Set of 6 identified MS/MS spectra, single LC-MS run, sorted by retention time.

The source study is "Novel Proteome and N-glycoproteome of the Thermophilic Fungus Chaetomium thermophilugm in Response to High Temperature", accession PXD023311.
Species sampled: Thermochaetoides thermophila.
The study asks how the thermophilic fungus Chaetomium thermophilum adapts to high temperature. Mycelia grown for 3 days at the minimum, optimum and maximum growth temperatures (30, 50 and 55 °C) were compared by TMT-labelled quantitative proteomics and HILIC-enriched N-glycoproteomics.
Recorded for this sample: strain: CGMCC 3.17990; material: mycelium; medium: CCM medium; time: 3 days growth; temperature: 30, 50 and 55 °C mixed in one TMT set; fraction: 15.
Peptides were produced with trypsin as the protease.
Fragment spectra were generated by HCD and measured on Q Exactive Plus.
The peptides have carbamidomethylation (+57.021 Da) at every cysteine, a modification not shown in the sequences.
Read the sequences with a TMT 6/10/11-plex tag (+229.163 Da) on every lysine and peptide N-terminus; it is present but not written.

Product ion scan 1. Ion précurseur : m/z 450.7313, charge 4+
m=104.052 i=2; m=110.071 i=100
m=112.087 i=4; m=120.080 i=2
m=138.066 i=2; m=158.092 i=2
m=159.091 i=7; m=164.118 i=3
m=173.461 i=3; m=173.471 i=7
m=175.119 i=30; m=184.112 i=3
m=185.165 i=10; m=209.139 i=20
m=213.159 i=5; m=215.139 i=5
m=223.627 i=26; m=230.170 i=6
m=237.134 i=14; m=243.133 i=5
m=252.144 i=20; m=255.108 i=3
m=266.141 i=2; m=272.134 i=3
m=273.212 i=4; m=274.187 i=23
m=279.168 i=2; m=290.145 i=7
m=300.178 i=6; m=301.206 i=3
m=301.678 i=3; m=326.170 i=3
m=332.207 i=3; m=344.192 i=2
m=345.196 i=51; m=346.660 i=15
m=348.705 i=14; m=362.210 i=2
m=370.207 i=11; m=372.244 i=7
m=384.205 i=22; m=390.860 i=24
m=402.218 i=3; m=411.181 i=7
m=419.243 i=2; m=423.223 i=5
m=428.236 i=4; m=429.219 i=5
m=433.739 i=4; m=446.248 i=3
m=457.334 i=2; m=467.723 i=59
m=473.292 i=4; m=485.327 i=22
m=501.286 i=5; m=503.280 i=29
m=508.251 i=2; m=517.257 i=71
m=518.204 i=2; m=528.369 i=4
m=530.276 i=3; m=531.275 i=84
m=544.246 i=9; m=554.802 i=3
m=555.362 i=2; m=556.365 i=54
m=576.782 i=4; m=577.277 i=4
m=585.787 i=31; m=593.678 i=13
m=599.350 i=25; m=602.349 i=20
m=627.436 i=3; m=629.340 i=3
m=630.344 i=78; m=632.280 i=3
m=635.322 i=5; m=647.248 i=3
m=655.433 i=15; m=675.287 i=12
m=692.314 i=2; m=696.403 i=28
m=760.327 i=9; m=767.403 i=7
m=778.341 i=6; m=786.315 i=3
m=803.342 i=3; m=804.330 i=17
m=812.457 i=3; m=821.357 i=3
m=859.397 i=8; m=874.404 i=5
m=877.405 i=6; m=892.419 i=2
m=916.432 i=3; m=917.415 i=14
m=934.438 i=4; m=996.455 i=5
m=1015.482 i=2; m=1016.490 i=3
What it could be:
  DWVHVLEMDRDR	99%
Monoisotopic mass: 1798.8987 Da; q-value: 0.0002; Species: Chaetomium thermophilum; Measured neutral mass: 1798.896 Da
Fragment ions: 104.05 (immonium M) | 110.07 (immonium H) | 112.09 (immonium R-NH3) | 158.09 (y1-NH3) | 159.09 (immonium W) | 175.12 (y1) | 185.17 (int. VL-CO) | 209.14 (int. VH-CO) | 213.16 (int. VL) | 215.14 (int. LE-CO) | 223.63 (y3^2) | 230.17 (cleaved tag) | 237.13 (int. VH) | 243.13 (int. LE) | 272.13 (y2-H2O) | 290.15 (y2) | 345.20 (b1) | 346.66 (y5^2) | 384.21 (b4^2) | 390.86 (y9^3) | 411.18 (y6^2) | 428.24 (y3-H2O) | 429.22 (y3-NH3) | 433.74 (b5^2) | 446.25 (y3) | 467.72 (y7^2) | 503.28 (a2) | 508.25 (y8-H2O^2) | 517.26 (y8^2) | 518.20 (int. MDRD) | 531.28 (b2) | 544.25 (y4-NH3) | 554.80 (b7^2) | 576.78 (y9-H2O^2) | 577.28 (y9-NH3^2) | 585.79 (y9^2) | 602.35 (a3) | 630.34 (b3) | 635.32 (y10^2) | 675.29 (y5-NH3) | 692.31 (y5) | 767.40 (b4) | 803.34 (y6-H2O) | 804.33 (y6-NH3) | 821.36 (y6) | 916.43 (y7-H2O) | 917.42 (y7-NH3) | 934.44 (y7) | 1016.49 (y8-NH3)

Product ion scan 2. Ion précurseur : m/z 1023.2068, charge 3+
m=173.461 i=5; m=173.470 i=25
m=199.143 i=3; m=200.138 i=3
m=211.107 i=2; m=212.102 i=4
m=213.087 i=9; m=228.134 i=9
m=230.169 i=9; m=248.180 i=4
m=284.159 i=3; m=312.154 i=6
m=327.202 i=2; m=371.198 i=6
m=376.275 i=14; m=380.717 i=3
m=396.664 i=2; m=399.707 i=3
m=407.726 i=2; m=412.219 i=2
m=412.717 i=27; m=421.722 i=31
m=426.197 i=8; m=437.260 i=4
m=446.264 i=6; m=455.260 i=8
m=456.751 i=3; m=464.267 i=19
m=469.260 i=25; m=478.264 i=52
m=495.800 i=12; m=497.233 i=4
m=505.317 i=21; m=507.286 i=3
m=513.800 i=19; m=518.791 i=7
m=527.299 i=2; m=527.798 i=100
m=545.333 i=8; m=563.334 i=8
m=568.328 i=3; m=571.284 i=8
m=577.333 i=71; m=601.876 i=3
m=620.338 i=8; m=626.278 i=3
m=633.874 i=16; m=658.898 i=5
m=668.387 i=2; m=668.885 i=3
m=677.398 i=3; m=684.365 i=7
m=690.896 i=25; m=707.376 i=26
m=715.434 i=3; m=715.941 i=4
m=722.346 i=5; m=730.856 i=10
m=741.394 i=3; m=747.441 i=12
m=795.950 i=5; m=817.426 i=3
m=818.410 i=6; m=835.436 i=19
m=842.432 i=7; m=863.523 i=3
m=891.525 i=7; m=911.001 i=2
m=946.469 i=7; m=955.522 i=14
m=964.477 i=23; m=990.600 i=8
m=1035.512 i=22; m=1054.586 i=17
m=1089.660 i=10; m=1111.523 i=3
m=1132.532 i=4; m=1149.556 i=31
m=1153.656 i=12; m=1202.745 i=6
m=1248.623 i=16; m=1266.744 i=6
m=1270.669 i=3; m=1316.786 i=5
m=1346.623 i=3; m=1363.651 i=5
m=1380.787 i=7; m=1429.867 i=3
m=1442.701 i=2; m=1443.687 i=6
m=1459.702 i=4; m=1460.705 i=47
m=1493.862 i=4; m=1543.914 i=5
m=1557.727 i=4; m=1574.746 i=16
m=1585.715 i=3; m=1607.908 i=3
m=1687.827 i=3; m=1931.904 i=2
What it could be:
  M[+15.9949]GHLGTIVVLNINPDVNAEQSDEK	99%
Monoisotopic mass: 3066.6061 Da; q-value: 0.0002; Species: Chaetomium thermophilum; Measured neutral mass: 3066.599 Da
Fragment ions: 199.14 (int. VV) | 200.14 (int. LN-CO) | 212.10 (int. NP) | 213.09 (int. PD) | 228.13 (int. LN) | 230.17 (cleaved tag) | 312.15 (int. PDV) | 327.20 (int. VLN) | 371.20 (b5^2) | 376.28 (y1) | 412.72 (b6-H2O^2) | 421.72 (b6^2) | 426.20 (int. NPDV) | 455.26 (int. LNIN) | 469.26 (b7-H2O^2) | 478.26 (b7^2) | 497.23 (int. PDVNA) | 505.32 (y2) | 507.29 (b3-CH4SO) | 518.79 (b8-H2O^2) | 527.80 (b8^2) | 568.33 (b9-H2O^2) | 571.28 (b3) | 577.33 (b9^2) | 620.34 (y3) | 626.28 (int. PDVNAE) | 633.87 (b10^2) | 684.37 (b4) | 690.90 (b11^2) | 707.38 (y4) | 722.35 (y11-NH3^2) | 730.86 (y11^2) | 741.39 (b5) | 747.44 (b12^2) | 795.95 (b13-NH3^2) | 817.43 (y5-H2O) | 818.41 (y5-NH3) | 835.44 (y5) | 842.43 (b6) | 891.53 (b7-CH4SO) | 946.47 (y6-H2O) | 955.52 (b7) | 964.48 (y6) | 1035.51 (y7) | 1054.59 (b8) | 1089.66 (b9-CH4SO) | 1132.53 (y8-NH3) | 1149.56 (y8) | 1153.66 (b9) | 1202.75 (b10-CH4SO) | 1248.62 (y9) | 1266.74 (b10) | 1316.79 (b11-CH4SO) | 1346.62 (y10-NH3) | 1363.65 (y10) | 1380.79 (b11) | 1429.87 (b12-CH4SO) | 1442.70 (y11-H2O) | 1443.69 (y11-NH3) | 1460.71 (y11) | 1493.86 (b12) | 1543.91 (b13-CH4SO) | 1557.73 (y12-NH3) | 1574.75 (y12) | 1607.91 (b13) | 1687.83 (y13)

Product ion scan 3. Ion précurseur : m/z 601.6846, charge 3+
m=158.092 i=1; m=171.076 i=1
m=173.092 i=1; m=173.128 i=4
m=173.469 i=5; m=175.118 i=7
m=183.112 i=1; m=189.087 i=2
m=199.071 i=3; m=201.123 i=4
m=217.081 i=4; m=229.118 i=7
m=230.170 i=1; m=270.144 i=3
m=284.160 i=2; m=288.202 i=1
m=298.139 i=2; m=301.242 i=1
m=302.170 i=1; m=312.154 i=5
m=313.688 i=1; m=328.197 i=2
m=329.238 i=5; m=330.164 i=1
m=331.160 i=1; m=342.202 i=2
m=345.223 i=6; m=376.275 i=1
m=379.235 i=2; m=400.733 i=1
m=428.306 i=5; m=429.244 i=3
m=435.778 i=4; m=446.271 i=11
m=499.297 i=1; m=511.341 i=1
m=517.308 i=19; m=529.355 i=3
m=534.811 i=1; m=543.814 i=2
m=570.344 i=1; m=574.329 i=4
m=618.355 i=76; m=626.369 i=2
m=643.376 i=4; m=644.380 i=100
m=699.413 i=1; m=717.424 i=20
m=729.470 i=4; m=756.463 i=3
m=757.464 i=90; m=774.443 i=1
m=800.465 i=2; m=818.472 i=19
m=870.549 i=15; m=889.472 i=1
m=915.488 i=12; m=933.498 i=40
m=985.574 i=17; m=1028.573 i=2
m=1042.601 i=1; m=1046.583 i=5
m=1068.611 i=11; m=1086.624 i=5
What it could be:
  VVTDIIDTVTATGIR	99%
Monoisotopic mass: 1802.0352 Da; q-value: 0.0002; Species: Chaetomium thermophilum; Measured neutral mass: 1802.032 Da
Fragment ions: 158.09 (y1-NH3) | 173.09 (int. TA) | 173.13 (int. VT-CO) | 175.12 (y1) | 183.11 (int. VT-H2O) | 189.09 (int. TD-CO) | 199.07 (int. TD-H2O) | 201.12 (int. VT) | 217.08 (int. TD) | 229.12 (int. DI) | 230.17 (cleaved tag) | 284.16 (int. TVT-H2O) | 288.20 (y2) | 301.24 (a1) | 302.17 (int. TVT) | 312.15 (int. TDI-H2O) | 328.20 (y3-NH3) | 329.24 (b1) | 330.16 (int. TDI) | 331.16 (int. TATG) | 342.20 (int. DII) | 345.22 (y3) | 400.73 (y8-H2O^2) | 428.31 (b2) | 429.24 (y4-NH3) | 446.27 (y4) | 499.30 (y5-H2O) | 511.34 (b3-H2O) | 517.31 (y5) | 529.36 (b3) | 618.36 (y6) | 626.37 (b4-H2O) | 644.38 (b4) | 699.41 (y7-H2O) | 717.42 (y7) | 729.47 (a5) | 757.46 (b5) | 800.47 (y8-H2O) | 818.47 (y8) | 870.55 (b6) | 915.49 (y9-H2O) | 933.50 (y9) | 985.57 (b7) | 1028.57 (y10-H2O) | 1046.58 (y10) | 1068.61 (b8-H2O) | 1086.62 (b8)

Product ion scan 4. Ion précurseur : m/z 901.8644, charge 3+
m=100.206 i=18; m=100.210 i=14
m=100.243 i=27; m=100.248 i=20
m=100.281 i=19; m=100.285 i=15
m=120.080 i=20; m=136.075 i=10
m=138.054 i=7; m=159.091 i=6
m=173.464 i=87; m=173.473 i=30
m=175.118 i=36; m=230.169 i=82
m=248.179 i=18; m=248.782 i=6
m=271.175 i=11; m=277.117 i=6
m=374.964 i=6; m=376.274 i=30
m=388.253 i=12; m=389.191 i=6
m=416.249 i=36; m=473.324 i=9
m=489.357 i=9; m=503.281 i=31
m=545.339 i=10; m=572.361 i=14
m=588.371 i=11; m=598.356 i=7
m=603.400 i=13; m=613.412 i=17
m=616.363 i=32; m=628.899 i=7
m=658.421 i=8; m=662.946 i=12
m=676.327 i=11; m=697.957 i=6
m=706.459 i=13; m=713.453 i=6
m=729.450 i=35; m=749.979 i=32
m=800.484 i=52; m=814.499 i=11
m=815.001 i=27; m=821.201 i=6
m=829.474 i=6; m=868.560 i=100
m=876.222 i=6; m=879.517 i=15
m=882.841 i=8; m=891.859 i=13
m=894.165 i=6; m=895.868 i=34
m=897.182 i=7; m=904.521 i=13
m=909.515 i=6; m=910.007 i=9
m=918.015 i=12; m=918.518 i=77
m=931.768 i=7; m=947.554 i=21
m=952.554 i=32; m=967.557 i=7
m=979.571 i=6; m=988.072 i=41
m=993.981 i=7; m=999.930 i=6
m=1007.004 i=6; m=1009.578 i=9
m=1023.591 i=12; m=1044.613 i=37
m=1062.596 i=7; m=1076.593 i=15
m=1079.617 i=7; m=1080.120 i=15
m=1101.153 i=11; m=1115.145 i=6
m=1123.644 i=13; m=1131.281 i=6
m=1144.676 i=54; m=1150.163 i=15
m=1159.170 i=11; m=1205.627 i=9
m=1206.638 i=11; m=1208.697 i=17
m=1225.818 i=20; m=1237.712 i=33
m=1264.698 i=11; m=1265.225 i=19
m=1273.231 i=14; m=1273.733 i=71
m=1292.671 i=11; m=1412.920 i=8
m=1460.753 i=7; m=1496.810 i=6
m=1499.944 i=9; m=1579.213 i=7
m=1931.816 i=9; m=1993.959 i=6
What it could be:
  WSILAFEESSVKPIISAVLR	99%
Monoisotopic mass: 2702.5777 Da; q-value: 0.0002; Species: Chaetomium thermophilum; Measured neutral mass: 2702.571 Da
Fragment ions: 120.08 (immonium F) | 159.09 (immonium W) | 175.12 (y1) | 230.17 (cleaved tag) | 271.18 (y2-NH3) | 277.12 (int. FE) | 388.25 (a1) | 416.25 (b1) | 503.28 (b2) | 545.34 (y5) | 588.37 (a3) | 598.36 (b3-H2O) | 613.41 (y9^2) | 616.36 (b3) | 658.42 (y6) | 662.95 (y10^2) | 706.46 (y11^2) | 729.45 (b4) | 749.98 (y12^2) | 800.48 (b5) | 814.50 (y13^2) | 868.56 (y8) | 895.87 (p-H2O^3) | 909.52 (b12-H2O^2) | 910.01 (b12-NH3^2) | 918.52 (b12^2) | 947.55 (b6) | 952.55 (y15^2) | 988.07 (y16^2) | 1023.59 (b14^2) | 1044.61 (y17^2) | 1076.59 (b7) | 1080.12 (b15^2) | 1101.15 (y18^2) | 1123.64 (b16^2) | 1144.68 (y19^2) | 1150.16 (b17-H2O^2) | 1159.17 (b17^2) | 1205.63 (b8) | 1206.64 (b8 M+1) | 1208.70 (b18^2) | 1225.82 (y9) | 1292.67 (b9) | 1460.75 (b11-H2O)

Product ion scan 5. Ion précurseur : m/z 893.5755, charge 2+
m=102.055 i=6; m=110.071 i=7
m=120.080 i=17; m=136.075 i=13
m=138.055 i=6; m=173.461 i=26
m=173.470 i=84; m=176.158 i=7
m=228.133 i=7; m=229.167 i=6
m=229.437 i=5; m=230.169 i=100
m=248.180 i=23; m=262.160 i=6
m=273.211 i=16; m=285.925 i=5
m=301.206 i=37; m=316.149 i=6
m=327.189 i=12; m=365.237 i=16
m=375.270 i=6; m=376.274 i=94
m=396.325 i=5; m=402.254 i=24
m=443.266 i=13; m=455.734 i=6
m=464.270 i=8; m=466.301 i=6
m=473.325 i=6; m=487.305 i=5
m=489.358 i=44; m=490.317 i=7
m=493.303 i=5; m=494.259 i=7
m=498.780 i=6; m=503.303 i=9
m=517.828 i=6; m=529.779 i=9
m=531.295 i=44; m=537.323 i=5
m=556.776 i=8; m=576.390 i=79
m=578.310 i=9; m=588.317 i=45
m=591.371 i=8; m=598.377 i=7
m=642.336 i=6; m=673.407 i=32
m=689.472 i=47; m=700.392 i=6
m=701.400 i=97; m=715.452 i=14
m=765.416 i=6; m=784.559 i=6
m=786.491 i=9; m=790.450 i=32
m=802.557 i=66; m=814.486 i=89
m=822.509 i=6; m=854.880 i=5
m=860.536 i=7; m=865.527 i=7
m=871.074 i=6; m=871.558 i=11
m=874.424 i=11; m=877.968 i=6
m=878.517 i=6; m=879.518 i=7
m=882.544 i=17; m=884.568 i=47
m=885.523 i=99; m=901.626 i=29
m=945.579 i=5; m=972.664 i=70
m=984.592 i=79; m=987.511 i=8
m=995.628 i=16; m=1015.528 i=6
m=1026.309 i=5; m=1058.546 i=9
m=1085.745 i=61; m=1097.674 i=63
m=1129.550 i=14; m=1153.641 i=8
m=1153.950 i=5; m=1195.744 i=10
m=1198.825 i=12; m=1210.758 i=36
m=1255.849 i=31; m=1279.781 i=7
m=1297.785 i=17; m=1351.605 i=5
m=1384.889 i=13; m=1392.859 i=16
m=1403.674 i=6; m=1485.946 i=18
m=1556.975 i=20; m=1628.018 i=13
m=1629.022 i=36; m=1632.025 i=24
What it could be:
  ATEGIIAVLLSLK	99%
Monoisotopic mass: 1785.1381 Da; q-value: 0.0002; Species: Chaetomium thermophilum; Measured neutral mass: 1785.136 Da
Fragment ions: 102.06 (immonium E) | 230.17 (cleaved tag) | 273.21 (a1) | 301.21 (b1) | 376.27 (y1) | 402.25 (b2) | 489.36 (y2) | 503.30 (a3) | 531.30 (b3) | 576.39 (y3) | 588.32 (b4) | 673.41 (a5) | 689.47 (y4) | 701.40 (b5) | 786.49 (a6) | 802.56 (y5) | 814.49 (b6) | 884.57 (p-H2O^2) | 885.52 (b7) | 901.63 (y6) | 972.66 (y7) | 984.59 (b8) | 1085.75 (y8) | 1097.67 (b9) | 1198.83 (y9) | 1210.76 (b10) | 1255.85 (y10) | 1279.78 (b11-H2O) | 1297.79 (b11) | 1384.89 (y11) | 1392.86 (b12-H2O) | 1485.95 (y12)

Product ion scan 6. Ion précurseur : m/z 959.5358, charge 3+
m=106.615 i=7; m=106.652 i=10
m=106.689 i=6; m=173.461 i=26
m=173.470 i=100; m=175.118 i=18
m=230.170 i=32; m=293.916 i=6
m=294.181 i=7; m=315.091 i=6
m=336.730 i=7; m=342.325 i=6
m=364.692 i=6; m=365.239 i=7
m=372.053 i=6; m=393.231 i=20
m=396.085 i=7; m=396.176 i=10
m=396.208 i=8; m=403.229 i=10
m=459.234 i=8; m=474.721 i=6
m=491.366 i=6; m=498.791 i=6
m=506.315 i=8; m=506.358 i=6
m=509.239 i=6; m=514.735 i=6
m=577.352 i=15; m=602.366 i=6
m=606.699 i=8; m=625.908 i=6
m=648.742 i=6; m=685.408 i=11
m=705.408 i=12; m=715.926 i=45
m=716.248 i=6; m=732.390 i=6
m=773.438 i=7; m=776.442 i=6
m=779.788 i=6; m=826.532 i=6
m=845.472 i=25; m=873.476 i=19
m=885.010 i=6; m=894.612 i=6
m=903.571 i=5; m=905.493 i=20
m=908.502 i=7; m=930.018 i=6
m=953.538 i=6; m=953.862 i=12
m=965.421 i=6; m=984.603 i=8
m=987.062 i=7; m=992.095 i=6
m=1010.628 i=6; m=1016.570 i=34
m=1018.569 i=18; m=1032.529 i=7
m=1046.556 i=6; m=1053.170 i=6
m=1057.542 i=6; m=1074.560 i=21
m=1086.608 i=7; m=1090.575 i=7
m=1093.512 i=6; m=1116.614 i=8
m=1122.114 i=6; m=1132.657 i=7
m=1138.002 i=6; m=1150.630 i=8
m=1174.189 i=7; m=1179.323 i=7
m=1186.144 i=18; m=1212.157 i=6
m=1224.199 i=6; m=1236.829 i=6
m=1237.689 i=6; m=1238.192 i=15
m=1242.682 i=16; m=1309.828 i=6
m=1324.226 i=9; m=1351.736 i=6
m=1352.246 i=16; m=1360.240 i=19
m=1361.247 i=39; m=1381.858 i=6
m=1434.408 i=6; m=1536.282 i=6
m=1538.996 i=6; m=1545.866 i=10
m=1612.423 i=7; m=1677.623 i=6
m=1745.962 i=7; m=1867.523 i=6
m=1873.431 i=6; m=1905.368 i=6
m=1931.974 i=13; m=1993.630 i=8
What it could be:
  YLAGAAELIAEDLKDISIEVER	99%
Monoisotopic mass: 2875.5948 Da; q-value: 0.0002; Species: Chaetomium thermophilum; Measured neutral mass: 2875.586 Da
Fragment ions: 175.12 (y1) | 230.17 (cleaved tag) | 365.24 (a1) | 393.23 (b1) | 403.23 (y3) | 506.32 (b2) | 577.35 (b3) | 705.41 (b5) | 715.93 (y10^2) | 732.39 (y6) | 773.44 (y11^2) | 776.44 (b6) | 845.47 (y7) | 873.48 (y13^2) | 905.49 (b7) | 930.02 (y14^2) | 953.54 (p-H2O^3) | 953.86 (p-NH3^3) | 1016.57 (b15^2) | 1018.57 (b8) | 1086.61 (y17^2) | 1116.61 (b17^2) | 1122.11 (y18^2) | 1150.63 (y19^2) | 1186.14 (y20^2) | 1237.69 (b19^2) | 1238.19 (b19^2 M+1) | 1242.68 (y21^2) | 1351.74 (b21^2) | 1352.25 (b21^2 M+1) | 1545.87 (y11) | 1745.96 (y13)